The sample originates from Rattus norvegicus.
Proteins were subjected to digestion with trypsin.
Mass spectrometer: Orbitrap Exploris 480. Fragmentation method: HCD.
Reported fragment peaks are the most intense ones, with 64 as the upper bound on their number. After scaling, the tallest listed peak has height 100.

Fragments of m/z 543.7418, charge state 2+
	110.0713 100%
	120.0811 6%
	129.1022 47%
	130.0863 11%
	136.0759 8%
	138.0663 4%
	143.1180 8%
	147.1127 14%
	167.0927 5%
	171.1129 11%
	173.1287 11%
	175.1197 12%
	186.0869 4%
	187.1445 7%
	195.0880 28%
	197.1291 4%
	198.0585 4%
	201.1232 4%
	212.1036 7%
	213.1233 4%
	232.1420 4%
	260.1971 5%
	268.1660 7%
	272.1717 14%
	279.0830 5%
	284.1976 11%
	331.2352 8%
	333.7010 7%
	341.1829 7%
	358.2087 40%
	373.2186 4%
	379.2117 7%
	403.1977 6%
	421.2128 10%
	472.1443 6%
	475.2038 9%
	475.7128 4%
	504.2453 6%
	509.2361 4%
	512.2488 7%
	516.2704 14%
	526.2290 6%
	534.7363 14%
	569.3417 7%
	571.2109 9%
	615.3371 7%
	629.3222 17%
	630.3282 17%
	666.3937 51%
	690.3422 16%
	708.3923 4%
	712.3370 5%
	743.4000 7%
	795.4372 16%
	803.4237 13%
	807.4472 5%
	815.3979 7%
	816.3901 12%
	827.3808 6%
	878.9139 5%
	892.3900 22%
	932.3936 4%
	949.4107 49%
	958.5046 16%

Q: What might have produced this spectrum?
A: HGC[Methylthio]QVHFGR
Assignment confidence: very strong

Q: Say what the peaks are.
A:
* 110.0713 = immonium H
* 120.0811 = immonium F
* 167.0927 = a2
* 175.1197 = y1
* 195.0880 = b2
* 232.1420 = y2
* 379.2117 = y3
* 472.1443 = b4
* 475.2038 = y8++
* 516.2704 = y4
* 534.7363 = prec-H2O++
* 571.2109 = b5
* 615.3371 = y5
* 743.4000 = y6
* 892.3900 = y7
* 932.3936 = y8-NH3
* 949.4107 = y8

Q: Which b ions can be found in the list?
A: b2, b4 and b5.

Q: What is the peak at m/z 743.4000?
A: The ion y6 gives the peak at m/z 743.4000; it corresponds to the last 6 residues (QVHFGR), charge 1+.

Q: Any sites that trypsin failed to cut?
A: Missed cleavages: none.

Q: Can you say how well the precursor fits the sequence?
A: Using the theoretical m/z of 543.7396, one obtains an error of +4.0 ppm.